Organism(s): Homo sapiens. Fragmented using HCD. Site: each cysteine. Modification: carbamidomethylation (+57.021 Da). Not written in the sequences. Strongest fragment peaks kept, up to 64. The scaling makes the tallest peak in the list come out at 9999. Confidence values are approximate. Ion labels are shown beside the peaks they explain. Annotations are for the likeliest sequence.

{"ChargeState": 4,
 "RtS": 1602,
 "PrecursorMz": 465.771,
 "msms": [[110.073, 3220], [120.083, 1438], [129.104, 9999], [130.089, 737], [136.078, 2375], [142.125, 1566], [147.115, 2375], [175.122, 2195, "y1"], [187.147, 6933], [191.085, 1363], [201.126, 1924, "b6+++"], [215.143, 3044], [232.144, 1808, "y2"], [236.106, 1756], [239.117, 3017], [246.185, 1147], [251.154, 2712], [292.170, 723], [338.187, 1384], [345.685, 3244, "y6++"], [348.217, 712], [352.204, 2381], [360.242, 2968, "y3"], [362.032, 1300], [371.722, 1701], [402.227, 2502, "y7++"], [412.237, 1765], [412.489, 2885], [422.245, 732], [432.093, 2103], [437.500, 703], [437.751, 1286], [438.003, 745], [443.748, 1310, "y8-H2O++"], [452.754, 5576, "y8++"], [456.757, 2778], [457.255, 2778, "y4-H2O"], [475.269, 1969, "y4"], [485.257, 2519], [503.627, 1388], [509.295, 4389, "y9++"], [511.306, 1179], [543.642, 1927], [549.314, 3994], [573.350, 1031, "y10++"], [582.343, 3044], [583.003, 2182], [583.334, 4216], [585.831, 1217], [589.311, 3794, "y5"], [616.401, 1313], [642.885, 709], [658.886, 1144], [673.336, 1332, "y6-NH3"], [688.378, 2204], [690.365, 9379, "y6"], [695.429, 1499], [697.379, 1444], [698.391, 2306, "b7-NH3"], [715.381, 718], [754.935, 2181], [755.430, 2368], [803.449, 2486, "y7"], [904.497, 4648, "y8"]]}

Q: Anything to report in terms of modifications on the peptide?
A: None to report.

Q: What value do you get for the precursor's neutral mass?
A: 1859.055 Da, calculated as (m/z − 1.00728) × 4.

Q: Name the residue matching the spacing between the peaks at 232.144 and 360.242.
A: The residue mass of lysine (K) is 128.095, which matches the gap of 128.098.

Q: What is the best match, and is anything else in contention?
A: KSTGKVNKITITNDKGR [0.90]